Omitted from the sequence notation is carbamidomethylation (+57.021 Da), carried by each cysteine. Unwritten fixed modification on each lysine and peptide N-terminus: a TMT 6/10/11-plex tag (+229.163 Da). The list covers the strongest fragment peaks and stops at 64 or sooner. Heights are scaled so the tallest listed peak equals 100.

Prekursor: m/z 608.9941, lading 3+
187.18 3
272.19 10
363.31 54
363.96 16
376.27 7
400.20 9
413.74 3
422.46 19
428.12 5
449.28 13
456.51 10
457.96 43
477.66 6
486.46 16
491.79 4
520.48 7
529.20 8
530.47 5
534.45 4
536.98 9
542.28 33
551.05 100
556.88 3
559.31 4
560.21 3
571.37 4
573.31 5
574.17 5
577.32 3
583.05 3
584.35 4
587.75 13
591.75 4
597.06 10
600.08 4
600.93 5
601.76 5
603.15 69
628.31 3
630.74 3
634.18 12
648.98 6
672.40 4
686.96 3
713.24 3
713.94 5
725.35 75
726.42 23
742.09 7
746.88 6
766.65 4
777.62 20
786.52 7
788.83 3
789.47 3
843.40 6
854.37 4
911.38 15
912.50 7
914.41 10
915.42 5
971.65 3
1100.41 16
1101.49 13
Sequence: SLELNGAGEPVEGAPR (99%)
PTMs: only the fixed ones | Calculated monoisotopic mass: 1823.9580 Da | Explained intensity: 73% | Bond coverage: 11 of 15 | From protein: Striatin-4 (Strn4, P58404) | Residues the ladder does not order: S1-E3, G13-A14, P15-R16
Fragment matches: 272.19 (y2) | 363.31 (y7++) | 400.20 (y4) | 422.46 (b6++) | 456.51 (y9++) | 457.96 (b7++) | 486.46 (b8++) | 491.79 (y10++) | 529.20 (y5) | 551.05 (b9++) | 559.31 (b3) | 577.32 (y12++) | 603.15 (prec-H2O+++) | 628.31 (y6) | 634.18 (y13++) | 648.98 (b11++) | 672.40 (b4) | 725.35 (y7) | 726.42 (y7 13C) | 777.62 (b14++) | 786.52 (b5) | 843.40 (b6) | 854.37 (y8) | 911.38 (y9) | 912.50 (y9 13C) | 914.41 (b7) | 915.42 (b7 13C) | 1100.41 (b9) | 1101.49 (b9 13C)

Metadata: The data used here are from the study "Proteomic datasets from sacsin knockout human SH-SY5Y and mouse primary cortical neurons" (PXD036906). Sample species: Mus musculus. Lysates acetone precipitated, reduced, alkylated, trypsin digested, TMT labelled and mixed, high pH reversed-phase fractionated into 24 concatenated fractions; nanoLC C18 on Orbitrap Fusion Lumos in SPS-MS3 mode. Digestion of the proteins employed trypsin. Peptide fragmentation: CID. Expect fragment mass errors of up to 0.5 m/z.